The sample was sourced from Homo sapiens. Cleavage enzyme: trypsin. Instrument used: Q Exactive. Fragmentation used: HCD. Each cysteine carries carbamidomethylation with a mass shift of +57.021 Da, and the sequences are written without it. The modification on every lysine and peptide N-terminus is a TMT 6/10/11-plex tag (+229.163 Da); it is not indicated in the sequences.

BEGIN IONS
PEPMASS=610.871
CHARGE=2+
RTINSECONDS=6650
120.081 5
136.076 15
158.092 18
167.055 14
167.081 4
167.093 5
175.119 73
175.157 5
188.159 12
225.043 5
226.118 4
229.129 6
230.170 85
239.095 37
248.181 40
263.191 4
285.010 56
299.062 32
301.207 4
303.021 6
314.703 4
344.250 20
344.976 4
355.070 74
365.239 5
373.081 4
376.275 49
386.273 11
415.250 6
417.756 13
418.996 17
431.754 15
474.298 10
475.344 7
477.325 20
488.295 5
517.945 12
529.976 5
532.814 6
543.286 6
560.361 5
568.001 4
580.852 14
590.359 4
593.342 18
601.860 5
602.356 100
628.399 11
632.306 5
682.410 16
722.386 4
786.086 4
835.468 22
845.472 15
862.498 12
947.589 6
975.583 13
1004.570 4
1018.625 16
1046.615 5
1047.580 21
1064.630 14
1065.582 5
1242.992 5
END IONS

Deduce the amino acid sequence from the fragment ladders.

Precursor m/z 610.871, charge 2+, neutral mass 1219.727 Da.

With water plus a proton (19.018) as the starting point, the y ladder from the C-terminus reads:
y1 175.119: +156.101 = R
y 593.342: +418.223 = an unassigned stretch
y 722.386: +129.044 = E
y 835.468: +113.082 = L/I
What is left from the last y ion to MH+: 385.27 = R with the terminal +229.16

b series, N-terminal end first, starting from the mass of a proton (1.007):
b1 386.273: +385.266 = R with the terminal +229.16
b3 628.399: +242.126 = a gap consistent with E + L/I
b5 862.498: +234.099 = a gap consistent with A + Y, or F + S, or H + P
b6 975.583: +113.085 = L/I
b7 1046.615: +71.032 = A
End of the b ladder to MH+ - H2O: 156.11 = R

That gives RLE[234.099]LAR; these steps do not settle the rest. Each L may be isoleucine.

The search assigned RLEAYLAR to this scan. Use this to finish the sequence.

Gap 234.099 -> AY (234.100)
Peptide mass: 1219.724 Da (calculated).

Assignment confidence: 99%
Interpreted peaks:
immonium Y	136.076
y1-NH3	158.092
y1	175.119
y2-NH3	229.129
cleaved tag	230.170
b1	386.273
b5²⁺	431.754
b6²⁺	488.295
y5	593.342
p-H2O²⁺	601.860
p-NH3²⁺	602.356
b3	628.399
b4-NH3	682.410
y6	722.386
y7	835.468
b5-NH3	845.472
b5	862.498
a6	947.589
b6	975.583
a7	1018.625
b7	1046.615